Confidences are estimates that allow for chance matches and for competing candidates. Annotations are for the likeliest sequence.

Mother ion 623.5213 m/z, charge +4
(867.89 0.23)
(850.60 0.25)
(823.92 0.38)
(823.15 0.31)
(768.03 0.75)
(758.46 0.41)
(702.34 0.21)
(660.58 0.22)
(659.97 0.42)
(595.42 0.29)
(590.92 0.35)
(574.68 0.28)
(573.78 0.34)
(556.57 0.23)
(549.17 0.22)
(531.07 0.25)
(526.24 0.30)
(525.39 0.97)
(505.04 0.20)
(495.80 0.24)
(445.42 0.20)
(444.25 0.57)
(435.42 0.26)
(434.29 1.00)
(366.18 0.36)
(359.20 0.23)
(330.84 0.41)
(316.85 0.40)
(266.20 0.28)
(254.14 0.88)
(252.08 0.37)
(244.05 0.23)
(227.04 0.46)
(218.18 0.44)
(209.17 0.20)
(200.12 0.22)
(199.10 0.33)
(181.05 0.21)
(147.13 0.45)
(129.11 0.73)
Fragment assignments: [(147.13, "y1+"), (218.18, "y2+"), (444.25, "y4+"), (702.34, "y6+"), (531.07, "y9++"), (595.42, "y10++"), (659.97, "y11++"), (768.03, "y13++"), (254.14, "b2+"), (758.46, "b6+"), (434.29, "b4-H3PO4+"), (266.20, "b5-H3PO4++"), (330.84, "b6-H3PO4++"), (366.18, "b7-H3PO4++"), (129.11, "a1+ or y1-H2O+"), (435.42, "b4-H3PO4+ M+1"), (445.42, "y4+ M+1")]
Ranked matches:
#1 RPPT(+79.97)PEAQSEEERSDEEPEAK (prob. 99%)
Protein's organism: Mus musculus | Order taken from the database: R1-P2, P3-E6, A7-Q8, S9-E10, R13-D15, P18-E19

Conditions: The sample comes from Mus musculus. Data acquired on Orbitrap Fusion Lumos. Fragment masses are of low resolution, good to about 0.5 m/z.